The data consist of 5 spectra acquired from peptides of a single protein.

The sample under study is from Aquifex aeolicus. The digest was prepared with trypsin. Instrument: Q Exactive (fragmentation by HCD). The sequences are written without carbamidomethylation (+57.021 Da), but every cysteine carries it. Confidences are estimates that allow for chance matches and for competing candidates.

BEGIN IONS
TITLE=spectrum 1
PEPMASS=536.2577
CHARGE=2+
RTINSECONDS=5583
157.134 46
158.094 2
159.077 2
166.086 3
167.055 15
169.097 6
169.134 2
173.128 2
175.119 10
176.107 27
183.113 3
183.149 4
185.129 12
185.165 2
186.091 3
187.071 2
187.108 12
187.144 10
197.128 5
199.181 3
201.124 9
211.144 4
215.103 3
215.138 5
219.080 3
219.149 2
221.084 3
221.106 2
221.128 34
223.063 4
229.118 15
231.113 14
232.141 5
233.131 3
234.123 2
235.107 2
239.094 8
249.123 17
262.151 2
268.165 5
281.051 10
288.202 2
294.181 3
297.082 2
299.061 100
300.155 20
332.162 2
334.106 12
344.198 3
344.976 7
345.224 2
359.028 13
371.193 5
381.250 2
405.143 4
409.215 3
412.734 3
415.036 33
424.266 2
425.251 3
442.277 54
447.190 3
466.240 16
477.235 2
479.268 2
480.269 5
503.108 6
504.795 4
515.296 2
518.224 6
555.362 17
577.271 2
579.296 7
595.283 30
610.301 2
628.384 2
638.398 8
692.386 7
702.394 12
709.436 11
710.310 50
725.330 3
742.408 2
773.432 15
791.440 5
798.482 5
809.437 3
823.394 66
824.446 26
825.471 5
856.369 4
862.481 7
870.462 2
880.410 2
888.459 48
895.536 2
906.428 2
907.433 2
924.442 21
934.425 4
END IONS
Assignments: 175.119 = y1 +R, 262.151 = y2 +S, 409.215 = y3 +F, 466.240 = y4 +G, 595.283 = y5 +E, 710.310 = y6 +D, 823.394 = y7 +L, 924.442 = y8 +T, 249.123 = b2 +FT, 477.235 = b4 +LD, 158.094 = y1-NH3, 577.271 = y5-H2O, 906.428 = y8-H2O, 231.113 = b2-H2O, 344.198 = b3-H2O, 221.128 = a2
Call: FTLDEGFSR (99%)
Looks chimeric with: AIDAM[+15.9949]IPIGR (2+, m/z 536.79): 185.129 = b2, 232.141 = y2, 300.155 = b3, 345.224 = y3, 371.193 = b4, 442.277 = y4, 518.224 = b5, 555.362 = y5, 702.394 = y6, 773.432 = y7, 888.459 = y8

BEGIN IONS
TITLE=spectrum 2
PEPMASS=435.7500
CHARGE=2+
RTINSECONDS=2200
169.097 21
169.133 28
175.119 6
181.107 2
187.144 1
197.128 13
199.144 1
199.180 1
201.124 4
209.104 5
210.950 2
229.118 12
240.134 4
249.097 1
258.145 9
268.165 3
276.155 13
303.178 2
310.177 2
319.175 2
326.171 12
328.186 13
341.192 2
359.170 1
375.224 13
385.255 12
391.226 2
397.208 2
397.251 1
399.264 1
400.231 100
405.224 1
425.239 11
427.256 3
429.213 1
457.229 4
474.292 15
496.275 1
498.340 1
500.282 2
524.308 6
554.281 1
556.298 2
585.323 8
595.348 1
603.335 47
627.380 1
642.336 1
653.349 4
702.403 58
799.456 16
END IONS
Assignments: 276.155 = y2 +EK, 375.224 = y3 +V, 474.292 = y4 +V, 603.335 = y5 +E, 702.403 = y6 +V, 799.456 = y7 +P, 400.231 = y7^2, 169.097 = b2 +AP, 268.165 = b3 +V, 397.208 = b4 +E, 496.275 = b5 +V, 595.348 = b6 +V, 258.145 = y2-H2O, 585.323 = y5-H2O, 391.226 = y7-H2O^2, 169.133 = int PV-CO, 197.128 = int PV, 199.144 = int VV, 201.124 = int VE-CO, 229.118 = int VE, 310.177 = int VEV-H2O, 326.171 = int PVE, 328.186 = int VEV, 425.239 = int PVEV, 427.256 = int VEVV, 457.229 = int EVVE, 524.308 = int PVEVV, 653.349 = int PVEVVE
Call: APVEVVEK (99%)

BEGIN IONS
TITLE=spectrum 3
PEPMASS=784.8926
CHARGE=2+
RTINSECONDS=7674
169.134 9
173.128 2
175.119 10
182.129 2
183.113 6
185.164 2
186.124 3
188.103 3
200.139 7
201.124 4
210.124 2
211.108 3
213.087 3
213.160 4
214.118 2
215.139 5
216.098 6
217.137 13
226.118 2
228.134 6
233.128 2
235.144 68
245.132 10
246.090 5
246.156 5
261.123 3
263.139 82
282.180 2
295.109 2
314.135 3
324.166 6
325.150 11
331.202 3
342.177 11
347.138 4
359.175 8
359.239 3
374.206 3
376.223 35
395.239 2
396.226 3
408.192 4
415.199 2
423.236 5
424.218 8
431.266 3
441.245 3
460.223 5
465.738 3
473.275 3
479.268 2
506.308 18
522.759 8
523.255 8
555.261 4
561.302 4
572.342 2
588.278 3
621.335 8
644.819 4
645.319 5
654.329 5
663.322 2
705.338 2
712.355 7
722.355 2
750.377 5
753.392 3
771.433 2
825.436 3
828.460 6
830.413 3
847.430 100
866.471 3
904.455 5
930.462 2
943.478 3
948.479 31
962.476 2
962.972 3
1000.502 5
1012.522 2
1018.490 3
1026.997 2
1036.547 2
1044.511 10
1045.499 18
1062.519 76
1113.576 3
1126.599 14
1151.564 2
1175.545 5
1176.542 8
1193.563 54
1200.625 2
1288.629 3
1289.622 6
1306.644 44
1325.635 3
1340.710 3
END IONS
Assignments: 175.119 = y1 +R, 246.156 = y2 +A, 359.239 = y3 +I, 506.308 = y4 +F, 621.335 = y5 +D, 750.377 = y6 +E, 847.430 = y7 +P, 424.218 = y7^2, 948.479 = y8 +T, 1062.519 = y9 +N, 1193.563 = y10 +M, 1306.644 = y11 +L, 263.139 = b2 +YV, 376.223 = b3 +L, 722.355 = b6 +MNT, 930.462 = y8-H2O, 465.738 = y8-H2O^2, 1044.511 = y9-H2O, 1045.499 = y9-NH3, 522.759 = y9-H2O^2, 523.255 = y9-NH3^2, 1175.545 = y10-H2O, 1176.542 = y10-NH3, 588.278 = y10-H2O^2, 1288.629 = y11-H2O, 1289.622 = y11-NH3, 644.819 = y11-H2O^2, 645.319 = y11-NH3^2, 245.132 = b2-H2O, 235.144 = a2, 185.164 = int VL-CO, 188.103 = int NT-CO, 213.160 = int VL, 216.098 = int NT, 246.090 = int MN, 347.138 = int MNT, 359.175 = int LMN, 460.223 = int LMNT
Call: YVLMNTPEDFIAR (99%)

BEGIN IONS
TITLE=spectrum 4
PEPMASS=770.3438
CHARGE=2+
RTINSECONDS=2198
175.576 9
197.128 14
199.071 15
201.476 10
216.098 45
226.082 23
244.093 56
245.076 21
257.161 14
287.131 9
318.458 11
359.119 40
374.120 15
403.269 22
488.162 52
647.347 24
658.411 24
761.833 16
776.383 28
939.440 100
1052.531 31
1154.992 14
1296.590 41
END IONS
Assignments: 403.269 = y3 +KQK, 647.347 = y5 +ED, 776.383 = y6 +E, 939.440 = y7 +Y, 1052.531 = y8 +I, 1296.590 = y10 +DE, 244.093 = b2 +NE, 359.119 = b3 +D, 488.162 = b4 +E, 257.161 = y2-H2O, 226.082 = b2-H2O, 216.098 = a2, 761.833 = precursor-NH3^2, 245.076 = int ED, 374.120 = int EDE
Call: NEDEIYEEDKQK (99%)

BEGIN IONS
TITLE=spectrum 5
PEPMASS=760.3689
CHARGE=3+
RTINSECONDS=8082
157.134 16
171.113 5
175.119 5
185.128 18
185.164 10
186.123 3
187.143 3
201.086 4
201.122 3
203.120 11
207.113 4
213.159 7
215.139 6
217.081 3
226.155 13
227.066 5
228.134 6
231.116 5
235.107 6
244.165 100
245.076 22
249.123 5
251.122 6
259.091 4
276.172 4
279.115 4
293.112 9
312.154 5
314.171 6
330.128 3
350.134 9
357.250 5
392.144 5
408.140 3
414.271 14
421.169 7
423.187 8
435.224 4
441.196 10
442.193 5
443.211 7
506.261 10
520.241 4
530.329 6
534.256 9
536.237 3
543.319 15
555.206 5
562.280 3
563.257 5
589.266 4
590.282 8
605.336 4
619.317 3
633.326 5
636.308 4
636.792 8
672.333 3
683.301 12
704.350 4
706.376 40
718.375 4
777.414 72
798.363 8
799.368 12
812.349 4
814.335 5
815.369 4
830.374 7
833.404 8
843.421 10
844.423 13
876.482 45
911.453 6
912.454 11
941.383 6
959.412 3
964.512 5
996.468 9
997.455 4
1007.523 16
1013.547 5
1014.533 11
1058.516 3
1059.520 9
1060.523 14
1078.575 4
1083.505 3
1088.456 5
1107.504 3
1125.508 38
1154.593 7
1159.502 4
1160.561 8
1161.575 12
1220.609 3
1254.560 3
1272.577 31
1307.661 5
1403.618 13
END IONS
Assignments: 244.165 = y2 +PK, 357.250 = y3 +L, 414.271 = y4 +G, 543.319 = y5 +E, 706.376 = y6 +Y, 777.414 = y7 +A, 876.482 = y8 +V, 1007.523 = y9 +M, 1154.593 = y10 +F, 1083.505 = y18^2, 185.128 = b2 +LA, 314.171 = b3 +E, 443.211 = b4 +E, 590.282 = b5 +F, 718.375 = b6 +K, 833.404 = b7 +D, 996.468 = b8 +Y, 1125.508 = b9 +E, 563.257 = b9^2, 1272.577 = b10 +F, 636.792 = b10^2, 1403.618 = b11 +M, 226.155 = y2-H2O, 1107.504 = b9-H2O, 1254.560 = b10-H2O, 157.134 = a2, 171.113 = int VA, 201.086 = int AE, 203.120 = int MV-CO, 207.113 = int AY-CO, 231.116 = int MV, 235.107 = int AY, 251.122 = int FM-CO, 259.091 = int EE, 276.172 = int FK, 279.115 = int FM, 293.112 = int YE, 330.128 = int AEE, 350.134 = int YEG, 408.140 = int DYE, 421.169 = int AYEG, 520.241 = int EFKD, 534.256 = int EEFK, 536.237 = int KDYE, 555.206 = int DYEF
Call: LAEEFKDYEFMVAYEGLPK (99%)
Looks chimeric with: EDITFIYEFDPK (2+, m/z 758.86): 245.076 = b2, 506.261 = y4, 798.363 = y6, 911.453 = y7, 1058.516 = y8

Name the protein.
Valine--tRNA ligase (valS, O67411).

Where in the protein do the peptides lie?
FTLDEGFSR (143-151), LAEEFKDYEFMVAYEGLPK (466-484), YVLMNTPEDFIAR (860-872), NEDEIYEEDKQK (1002-1013), APVEVVEK (1134-1141).

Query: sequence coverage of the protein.
Coverage 5% (61/1165 residues).